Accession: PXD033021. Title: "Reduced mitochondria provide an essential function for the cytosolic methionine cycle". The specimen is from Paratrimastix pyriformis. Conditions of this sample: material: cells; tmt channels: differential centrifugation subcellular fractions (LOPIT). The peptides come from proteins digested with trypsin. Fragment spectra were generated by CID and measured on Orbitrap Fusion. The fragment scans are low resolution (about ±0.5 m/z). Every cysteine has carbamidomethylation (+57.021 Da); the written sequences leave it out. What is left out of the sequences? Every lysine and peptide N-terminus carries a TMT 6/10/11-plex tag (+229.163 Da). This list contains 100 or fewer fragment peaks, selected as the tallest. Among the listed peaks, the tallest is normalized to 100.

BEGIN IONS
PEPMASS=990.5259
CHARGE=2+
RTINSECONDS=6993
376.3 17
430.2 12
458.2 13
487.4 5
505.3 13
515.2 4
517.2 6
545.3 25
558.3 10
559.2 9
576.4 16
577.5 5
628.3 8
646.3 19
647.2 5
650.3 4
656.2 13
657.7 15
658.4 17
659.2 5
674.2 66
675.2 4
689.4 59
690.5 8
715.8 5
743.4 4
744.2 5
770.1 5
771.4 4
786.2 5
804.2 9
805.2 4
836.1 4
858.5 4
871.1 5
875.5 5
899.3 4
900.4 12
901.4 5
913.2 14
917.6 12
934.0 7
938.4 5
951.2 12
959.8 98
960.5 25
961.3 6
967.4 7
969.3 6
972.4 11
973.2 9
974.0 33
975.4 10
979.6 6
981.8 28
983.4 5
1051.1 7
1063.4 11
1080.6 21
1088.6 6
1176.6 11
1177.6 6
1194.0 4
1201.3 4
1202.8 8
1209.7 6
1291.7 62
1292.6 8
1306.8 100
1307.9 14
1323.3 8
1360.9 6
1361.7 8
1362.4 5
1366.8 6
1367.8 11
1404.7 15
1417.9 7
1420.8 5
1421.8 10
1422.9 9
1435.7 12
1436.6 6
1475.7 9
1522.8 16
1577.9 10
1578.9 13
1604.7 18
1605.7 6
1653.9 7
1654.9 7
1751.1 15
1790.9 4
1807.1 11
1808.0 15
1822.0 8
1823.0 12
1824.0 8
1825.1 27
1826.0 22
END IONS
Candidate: PMSEPEYLDLAEK, 99%
Monoisotopic mass: 1979.0327 Da
Error: +2.3 ppm
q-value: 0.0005
From protein: tRNA-splicing endonuclease positive effector (PAPYR_10549, A0ABQ8U5S2)
Location: 1453-1465
Protein's organism: Paratrimastix pyriformis
Measured neutral mass: 1979.037 Da
Assignments:
- 376.3: y1
- 430.2: a2
- 458.2: b2
- 487.4: y2-H2O
- 505.3: y2
- 517.2: a3
- 545.3: b3
- 558.3: y3-H2O
- 576.4: y3
- 577.5: y3 13C
- 646.3: a4
- 656.2: b4-H2O
- 674.2: b4
- 675.2: b4 13C
- 689.4: y4
- 690.5: y4 13C
- 743.4: a5
- 771.4: b5
- 900.4: b6
- 901.4: b6 13C
- 917.6: y6
- 981.8: precursor-H2O(2+)
- 1063.4: b7
- 1080.6: y7
- 1176.6: b8
- 1177.6: b8 13C
- 1209.7: y8
- 1291.7: b9
- 1292.6: b9 13C
- 1306.8: y9
- 1307.9: y9 13C
- 1404.7: b10
- 1417.9: y10-H2O
- 1435.7: y10
- 1436.6: y10 13C
- 1475.7: b11
- 1522.8: y11
- 1604.7: b12
- 1605.7: b12 13C
- 1653.9: y12
- 1654.9: y12 13C